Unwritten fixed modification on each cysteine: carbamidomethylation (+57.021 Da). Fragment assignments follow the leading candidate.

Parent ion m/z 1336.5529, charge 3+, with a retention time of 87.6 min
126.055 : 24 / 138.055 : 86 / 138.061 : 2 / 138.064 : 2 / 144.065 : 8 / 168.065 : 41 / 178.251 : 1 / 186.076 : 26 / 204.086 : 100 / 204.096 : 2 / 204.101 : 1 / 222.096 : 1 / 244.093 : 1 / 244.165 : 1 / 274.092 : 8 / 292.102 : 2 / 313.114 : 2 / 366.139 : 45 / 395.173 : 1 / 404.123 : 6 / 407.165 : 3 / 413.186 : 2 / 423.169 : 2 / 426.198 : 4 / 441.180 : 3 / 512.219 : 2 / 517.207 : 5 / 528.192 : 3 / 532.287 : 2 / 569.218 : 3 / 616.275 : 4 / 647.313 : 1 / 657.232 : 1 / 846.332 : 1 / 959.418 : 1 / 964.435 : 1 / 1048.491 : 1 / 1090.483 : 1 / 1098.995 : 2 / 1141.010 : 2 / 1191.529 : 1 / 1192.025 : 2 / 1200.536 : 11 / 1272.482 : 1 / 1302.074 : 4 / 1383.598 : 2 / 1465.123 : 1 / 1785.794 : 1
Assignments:
532.287 → y4
647.313 → y5 +D
244.093 → b2 +DQ
404.123 → b3 +C
517.207 → b4 +I
616.275 → b5 +V
846.332 → b7 +DD
959.418 → b8 +I
138.055 → oxonium HexNAc fragment
144.065 → oxonium HexNAc fragment
168.065 → oxonium HexNAc-2H2O
186.076 → oxonium HexNAc-H2O
204.086 → oxonium HexNAc
366.139 → oxonium HexHexNAc
528.192 → oxonium Hex2HexNAc
1098.995 → Y0++
1200.536 → Y1++
1302.074 → Y2++
Best hit: DQCIVDDITYNVNDTFHK with an N-glycan of about 1810 Da, composition not settled, taking the precursor as the M+1 isotope peak
Estimated confidence: 0.90
Measured neutral mass: 4006.637 Da

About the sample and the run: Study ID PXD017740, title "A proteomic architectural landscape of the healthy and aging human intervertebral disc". Taxonomy: Homo sapiens. The sample: material: intervertebral disc; extract: 4M guanidine hydrochloride extract, tryptic peptides; fraction: high pH reversed-phase fraction 2. For digestion, trypsin was used. MS instrument: Orbitrap Fusion Lumos | fragmentation: HCD.